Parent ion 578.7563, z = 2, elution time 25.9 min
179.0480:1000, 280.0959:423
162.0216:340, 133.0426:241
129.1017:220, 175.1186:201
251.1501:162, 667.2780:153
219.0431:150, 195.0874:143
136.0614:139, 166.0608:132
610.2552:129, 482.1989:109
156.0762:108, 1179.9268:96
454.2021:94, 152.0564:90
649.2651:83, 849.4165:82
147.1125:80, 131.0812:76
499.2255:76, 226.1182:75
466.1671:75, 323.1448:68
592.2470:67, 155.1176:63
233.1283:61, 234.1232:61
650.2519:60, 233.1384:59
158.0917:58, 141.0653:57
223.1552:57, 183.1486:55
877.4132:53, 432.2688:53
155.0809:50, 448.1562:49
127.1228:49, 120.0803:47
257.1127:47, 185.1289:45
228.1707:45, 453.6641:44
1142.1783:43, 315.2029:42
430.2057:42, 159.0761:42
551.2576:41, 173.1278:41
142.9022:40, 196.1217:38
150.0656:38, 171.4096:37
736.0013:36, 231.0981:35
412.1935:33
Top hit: GTEGHQGPLTC(+57.02) (99%)
PTMs: carbamidomethylation on C11; Theoretical neutral mass: 1155.4979 Da; Precursor error: +0.2 ppm; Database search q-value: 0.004; Protein: Angio-associated migratory cell protein (AAMP, Q13685); Observed mass: 1155.498 Da; Peptide ends: one end was not made by the enzyme; Order taken from the database: G1-T2, E3-H5, P8-L9
Fragment assignments: 131.08 -> a2; 133.04 -> immonium C(cam); 141.07 -> b2-H2O; 159.08 -> b2; 179.05 -> y1; 280.10 -> y2; 323.14 -> int. GHQ; 430.21 -> b9-H2O++; 454.20 -> a5; 482.20 -> b5; 592.25 -> b6-H2O; 610.26 -> b6; 649.27 -> b7-H2O; 650.25 -> b7-NH3; 667.28 -> b7; 849.42 -> a9; 877.41 -> b9

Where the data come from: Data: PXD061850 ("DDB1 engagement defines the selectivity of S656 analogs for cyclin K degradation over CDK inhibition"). This one is from Homo sapiens. The study characterises S656, a molecular glue degrader that drives CRL4-dependent degradation of cyclin K, found in a phenotypic screen of primary acute myeloid leukemia specimens. Whole-proteome mass spectrometry compared OCI-AML5 cells treated for 5 hours with 8 µM S656 or DMSO vehicle in biological triplicate. Experimental condition: strain: OCI-AML5; material: cells. Proteins were cut into peptides with trypsin. Instrument: Q Exactive HF; fragmentation: HCD.